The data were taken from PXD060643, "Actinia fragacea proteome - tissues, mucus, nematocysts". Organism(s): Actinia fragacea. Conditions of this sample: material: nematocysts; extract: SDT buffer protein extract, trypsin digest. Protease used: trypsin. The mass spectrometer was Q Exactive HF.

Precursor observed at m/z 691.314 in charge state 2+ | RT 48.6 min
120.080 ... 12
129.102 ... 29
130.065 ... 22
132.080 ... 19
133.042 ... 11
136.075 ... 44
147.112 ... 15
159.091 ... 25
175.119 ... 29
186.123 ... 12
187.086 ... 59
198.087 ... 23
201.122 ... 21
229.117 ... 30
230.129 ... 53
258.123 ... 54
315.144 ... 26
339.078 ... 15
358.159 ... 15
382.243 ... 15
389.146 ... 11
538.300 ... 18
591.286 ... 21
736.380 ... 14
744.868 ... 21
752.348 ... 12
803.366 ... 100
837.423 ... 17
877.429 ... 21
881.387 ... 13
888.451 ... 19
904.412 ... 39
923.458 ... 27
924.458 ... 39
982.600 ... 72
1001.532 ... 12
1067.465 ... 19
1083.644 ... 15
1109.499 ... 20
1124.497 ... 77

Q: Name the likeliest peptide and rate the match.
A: AWGYTPDGNWSK [0.99]

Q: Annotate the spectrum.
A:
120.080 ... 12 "?"
129.102 ... 29 "y1-H2O"
130.065 ... 22 "?"
132.080 ... 19 "?"
133.042 ... 11 "?"
136.075 ... 44 "immonium Y"
147.112 ... 15 "y1"
159.091 ... 25 "immonium W"
175.119 ... 29 "?"
186.123 ... 12 "?"
187.086 ... 59 "?"
198.087 ... 23 "?"
201.122 ... 21 "?"
229.117 ... 30 "?"
230.129 ... 53 "a2"
258.123 ... 54 "b2"
315.144 ... 26 "b3"
339.078 ... 15 "?"
358.159 ... 15 "?"
382.243 ... 15 "?"
389.146 ... 11 "?"
538.300 ... 18 "?"
591.286 ... 21 "y5"
736.380 ... 14 "?"
744.868 ... 21 "?"
752.348 ... 12 "?"
803.366 ... 100 "y7"
837.423 ... 17 "?"
877.429 ... 21 "?"
881.387 ... 13 "?"
888.451 ... 19 "?"
904.412 ... 39 "y8"
923.458 ... 27 "?"
924.458 ... 39 "?"
982.600 ... 72 "?"
1001.532 ... 12 "?"
1067.465 ... 19 "?"
1083.644 ... 15 "?"
1109.499 ... 20 "?"
1124.497 ... 77 "y10"

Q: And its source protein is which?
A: NADH dehydrogenase [ubiquinone] 1 beta subcomplex subunit 10 (LOC116289525, A0A6P8H9V8, Actinia tenebrosa), residues 87 to 98.

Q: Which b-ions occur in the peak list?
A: b2 and b3.

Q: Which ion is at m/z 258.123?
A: m/z 258.123 is due to b2, that is, the first 2 residues (AW), charge 1+.